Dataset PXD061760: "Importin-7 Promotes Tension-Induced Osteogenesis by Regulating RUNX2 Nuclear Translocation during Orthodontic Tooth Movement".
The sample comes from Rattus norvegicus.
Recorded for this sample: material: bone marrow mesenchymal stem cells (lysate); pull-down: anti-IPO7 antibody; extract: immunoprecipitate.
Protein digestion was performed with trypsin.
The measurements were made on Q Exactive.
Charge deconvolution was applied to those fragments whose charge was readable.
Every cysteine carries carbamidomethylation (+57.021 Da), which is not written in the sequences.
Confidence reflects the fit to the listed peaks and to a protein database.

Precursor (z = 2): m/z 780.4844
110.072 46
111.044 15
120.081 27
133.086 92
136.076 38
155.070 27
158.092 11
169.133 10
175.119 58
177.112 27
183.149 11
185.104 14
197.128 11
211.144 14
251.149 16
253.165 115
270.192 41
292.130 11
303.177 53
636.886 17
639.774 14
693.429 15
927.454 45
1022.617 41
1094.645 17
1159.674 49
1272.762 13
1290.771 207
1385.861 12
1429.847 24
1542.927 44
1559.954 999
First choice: IRPVMQALLHIIR
Confidence: firm
Other candidates: none
Modified residues: none
Chemical formula: C71H126N22O15S
Calculated mass: 1558.9494 Da
Intensity explained: 77%
Bonds covered: 6 of 12
Termini: one end was not made by the enzyme
Identified fragments:
110.072,Imm-H
158.092,y1-NH3
175.119,y1
253.165,b2-NH3
270.192,b2
636.886,b11 2+
693.429,b12 2+
1022.617,b9
1094.645,y9
1159.674,b10
1272.762,b11
1290.771,y11
1429.847,y12-NH3
1559.954,parent